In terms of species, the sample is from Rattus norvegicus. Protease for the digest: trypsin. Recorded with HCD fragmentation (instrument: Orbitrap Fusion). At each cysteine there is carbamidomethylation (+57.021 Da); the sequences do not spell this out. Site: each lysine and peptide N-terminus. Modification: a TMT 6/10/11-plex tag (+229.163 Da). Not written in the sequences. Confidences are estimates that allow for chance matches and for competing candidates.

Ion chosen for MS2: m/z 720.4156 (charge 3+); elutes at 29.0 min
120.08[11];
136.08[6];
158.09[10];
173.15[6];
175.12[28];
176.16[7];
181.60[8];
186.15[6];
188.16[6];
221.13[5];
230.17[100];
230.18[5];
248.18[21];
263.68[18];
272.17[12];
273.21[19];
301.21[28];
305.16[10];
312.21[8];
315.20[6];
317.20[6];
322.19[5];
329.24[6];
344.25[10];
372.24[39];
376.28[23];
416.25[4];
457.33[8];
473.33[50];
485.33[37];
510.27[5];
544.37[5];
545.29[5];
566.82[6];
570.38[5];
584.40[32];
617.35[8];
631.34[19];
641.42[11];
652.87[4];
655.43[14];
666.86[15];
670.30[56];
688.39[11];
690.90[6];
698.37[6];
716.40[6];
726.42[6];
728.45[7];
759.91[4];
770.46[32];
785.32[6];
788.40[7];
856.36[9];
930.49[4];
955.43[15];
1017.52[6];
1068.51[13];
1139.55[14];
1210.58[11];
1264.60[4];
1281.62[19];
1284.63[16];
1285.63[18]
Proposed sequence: WETKEEAVSPAPK (confidence 0.99)
Error: +0.3 ppm | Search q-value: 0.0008 | From protein: Coiled-coil domain containing 9 (Ccdc9, M0RA86) | Observed mass: 2158.225 Da | Order not fixed by the main ion series: T3-E5
Assignments:
- 230.17: whole tag
- 473.33: y2
- 376.28: y1
- 631.34: b6^2
- 666.86: b7^2
- 641.42: y4
- 728.45: y5
- 716.40: b8^2
- 566.82: b5^2
- 545.29: b2
- 544.37: y3
- 416.25: b1
- 759.91: b9^2
Probably mixed in: AAIVADCSTFR [z=2] - y1 175.12, y2 322.19, b2 372.24, b3 485.33, y4 510.27, b4 584.40, b5 655.43, y5 670.30, b6 770.46, y6 785.32, y7 856.36, b7 930.49, y8 955.43, b8 1017.52, y9 1068.51, y10 1139.55